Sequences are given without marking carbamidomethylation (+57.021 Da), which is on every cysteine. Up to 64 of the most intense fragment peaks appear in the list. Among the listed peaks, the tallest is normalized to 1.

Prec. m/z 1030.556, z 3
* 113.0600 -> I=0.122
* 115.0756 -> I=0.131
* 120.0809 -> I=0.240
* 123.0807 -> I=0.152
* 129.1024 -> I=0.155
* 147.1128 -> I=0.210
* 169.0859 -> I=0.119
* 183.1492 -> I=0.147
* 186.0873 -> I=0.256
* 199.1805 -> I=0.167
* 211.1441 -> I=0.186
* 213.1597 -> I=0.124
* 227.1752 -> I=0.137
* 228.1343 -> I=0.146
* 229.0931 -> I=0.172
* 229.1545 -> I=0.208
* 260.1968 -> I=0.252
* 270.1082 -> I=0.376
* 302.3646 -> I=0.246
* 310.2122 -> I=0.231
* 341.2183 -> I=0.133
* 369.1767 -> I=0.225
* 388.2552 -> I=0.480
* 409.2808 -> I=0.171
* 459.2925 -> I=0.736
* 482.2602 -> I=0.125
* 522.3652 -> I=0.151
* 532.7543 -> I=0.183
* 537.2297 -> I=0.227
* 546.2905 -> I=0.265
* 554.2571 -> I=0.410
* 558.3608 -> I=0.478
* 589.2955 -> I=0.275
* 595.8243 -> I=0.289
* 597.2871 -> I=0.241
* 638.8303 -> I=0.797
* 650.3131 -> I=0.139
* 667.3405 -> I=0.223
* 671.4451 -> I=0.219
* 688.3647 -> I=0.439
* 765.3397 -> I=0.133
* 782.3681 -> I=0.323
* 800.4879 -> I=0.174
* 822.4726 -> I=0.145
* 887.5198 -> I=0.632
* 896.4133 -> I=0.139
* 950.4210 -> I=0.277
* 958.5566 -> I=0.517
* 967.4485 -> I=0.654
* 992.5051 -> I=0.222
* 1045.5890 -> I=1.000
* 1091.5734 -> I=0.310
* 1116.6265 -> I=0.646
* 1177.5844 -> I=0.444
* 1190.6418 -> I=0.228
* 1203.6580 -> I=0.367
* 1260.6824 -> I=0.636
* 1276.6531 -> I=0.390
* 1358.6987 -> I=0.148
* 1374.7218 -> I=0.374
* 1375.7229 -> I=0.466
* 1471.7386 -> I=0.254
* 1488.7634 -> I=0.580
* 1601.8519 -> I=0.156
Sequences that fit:
1) ANPGDVLDNAPIVVLINNGSASASEIVAGALK | confident
Modified residues: none
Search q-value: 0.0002
Neutral mass: 3088.646 Da
Termini: one end was not made by the enzyme
Explained peaks: {"y11": 1045.5890, "y5": 459.2925, "b10": 967.4485, "y12": 1116.6265, "y14": 1260.6824, "y9": 887.5198, "y16": 1488.7634, "y10": 958.5566, "y4": 388.2552, "y6": 558.3608, "b14": 1375.7229, "b12": 1177.5844, "b6": 554.2571, "b13": 1276.6531, "int. PGD": 270.1082, "y15": 1374.7218, "y13": 1203.6580, "b8": 782.3681, "b10-17": 950.4210, "b2": 186.0873, "y16-17": 1471.7386, "y2": 260.1968, "int. PGDVLD": 597.2871, "int. PIV": 310.2122, "b6-17": 537.2297, "int. PGDV": 369.1767, "b7": 667.3405, "y7": 671.4451, "y1": 147.1128, "int. PI": 211.1441, "y8": 800.4879, "int. NN": 229.0931, "int. PIVV": 409.2808, "int. LI-28": 199.1805, "y17": 1601.8519, "y1-18": 129.1024, "int. PIVVL": 522.3652, "b14-17": 1358.6987, "int. PI-28": 183.1492, "int. IN": 228.1343, "b9": 896.4133, "b7-17": 650.3131, "int. LI": 227.1752, "b8-17": 765.3397, "int. LIN": 341.2183, "int. PGDVL": 482.2602, "int. VL": 213.1597}

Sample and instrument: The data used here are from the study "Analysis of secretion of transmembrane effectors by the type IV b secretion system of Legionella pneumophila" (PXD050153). In terms of species, the sample is from Legionella pneumophila. Proteins were cut into peptides with trypsin. Peptides were fragmented with HCD and the spectra were recorded on Q Exactive.